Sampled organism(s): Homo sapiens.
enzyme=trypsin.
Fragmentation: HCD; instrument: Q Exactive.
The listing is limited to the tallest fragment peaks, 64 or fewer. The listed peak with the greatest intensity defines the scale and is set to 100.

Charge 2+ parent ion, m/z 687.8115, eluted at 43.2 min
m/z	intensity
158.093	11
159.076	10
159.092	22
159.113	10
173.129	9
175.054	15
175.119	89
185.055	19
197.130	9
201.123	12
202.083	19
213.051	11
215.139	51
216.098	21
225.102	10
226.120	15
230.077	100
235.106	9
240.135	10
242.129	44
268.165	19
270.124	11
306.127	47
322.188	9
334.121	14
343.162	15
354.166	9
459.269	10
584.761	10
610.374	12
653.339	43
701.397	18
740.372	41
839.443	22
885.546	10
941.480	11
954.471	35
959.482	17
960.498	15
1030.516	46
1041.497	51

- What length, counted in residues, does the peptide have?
  Number of residues: 11.

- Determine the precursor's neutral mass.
  M = (m/z − 1.00728) × 2 = 1373.608 Da.

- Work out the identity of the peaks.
  158.093: y1-17 | 159.092: imm. W | 175.119: y1 | 270.124: b2-64 | 306.127: a2 | 322.188: y2 | 334.121: b2 | 653.339: y5 | 740.372: y6 | 839.443: y7 | 954.471: y8 | 1041.497: y9

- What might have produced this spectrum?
  M(ox)WSDVSPFSFR
Estimated probability: 98%
Further peaks fit a co-eluting peptide: DNLAEELEGVAGR/2 at m/z 686.84, with 230.077: b2 | 343.162: b3 | 459.269: y5 | 701.397: y7 | 959.482: y9 | 1030.516: y10